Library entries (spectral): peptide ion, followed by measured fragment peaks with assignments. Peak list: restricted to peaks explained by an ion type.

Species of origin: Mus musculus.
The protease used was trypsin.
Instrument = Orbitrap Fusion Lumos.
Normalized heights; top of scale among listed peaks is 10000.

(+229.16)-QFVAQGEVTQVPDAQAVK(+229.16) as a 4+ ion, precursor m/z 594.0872
(376.276, 10000) y1
(230.171, 4782) whole tag
(604.366, 4609) b3
(475.344, 4206) y2
(546.381, 3893) y3
(505.297, 3823) b2
(675.403, 3391) b4
(213.087, 2558) int(PD)
(989.523, 2304) b7
(358.229, 2190) b1
(230.114, 2107) int(TQ)
(957.555, 1974) y7
(803.460, 1943) b5
(860.483, 1401) b6
(120.081, 1185) imm F
(284.124, 1046) int(PDA)
(200.103, 973) int(AQ)
(183.113, 845) int(VT-H2O)
(412.183, 829) int(PDAQ)
(187.072, 743) int(GE)
(745.477, 734) y5
(674.440, 680) y4
(329.182, 664) int(VTQ)
(311.172, 658) int(VTQ-H2O)
(201.124, 624) int(VT)
Estimated confidence: 0.99